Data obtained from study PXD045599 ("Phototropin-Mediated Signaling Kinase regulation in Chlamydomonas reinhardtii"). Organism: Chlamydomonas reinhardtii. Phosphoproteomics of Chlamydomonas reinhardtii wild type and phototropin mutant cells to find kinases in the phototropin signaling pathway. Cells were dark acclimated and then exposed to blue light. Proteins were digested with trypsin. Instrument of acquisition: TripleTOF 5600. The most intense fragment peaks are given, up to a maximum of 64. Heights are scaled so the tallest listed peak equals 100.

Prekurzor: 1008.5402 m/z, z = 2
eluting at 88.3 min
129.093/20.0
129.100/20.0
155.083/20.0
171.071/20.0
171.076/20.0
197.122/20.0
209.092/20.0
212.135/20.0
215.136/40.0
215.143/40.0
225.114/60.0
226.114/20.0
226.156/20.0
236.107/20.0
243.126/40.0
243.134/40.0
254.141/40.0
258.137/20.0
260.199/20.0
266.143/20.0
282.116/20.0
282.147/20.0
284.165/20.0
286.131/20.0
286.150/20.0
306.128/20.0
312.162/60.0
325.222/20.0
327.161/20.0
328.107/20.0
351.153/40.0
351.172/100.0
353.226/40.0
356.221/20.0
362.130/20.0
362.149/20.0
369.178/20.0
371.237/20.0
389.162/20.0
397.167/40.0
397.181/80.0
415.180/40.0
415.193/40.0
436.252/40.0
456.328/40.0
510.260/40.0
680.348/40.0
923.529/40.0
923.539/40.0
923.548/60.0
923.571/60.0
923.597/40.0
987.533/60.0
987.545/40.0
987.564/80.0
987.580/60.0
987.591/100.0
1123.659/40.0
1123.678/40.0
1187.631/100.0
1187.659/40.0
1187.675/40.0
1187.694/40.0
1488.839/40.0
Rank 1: ELGDISTLAEPGVVDM[+15.9949]LIK
ID confidence: 0.90
Not ruled out: none found
Elemental formula: C88H150N20O31S | Error: +8.0 ppm | Matched intensity: 19% | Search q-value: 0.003 | From protein: Acetyl-coenzyme A synthetase (CHLRE_07g353450v5, A8JFR9) | Protein positions: 645-663 | Species: Chlamydomonas reinhardtii | Precursor neutral mass: 2015.066 Da
Assigned peaks: 215.14 is a2; 243.13 is b2; 260.20 is y2; 282.15 is b3-H2O; 397.17 is b4-H2O; 415.18 is b4; 510.26 is b5-H2O; 923.55 is y9-CH4SO; 987.55 is y9; 1187.63 is y11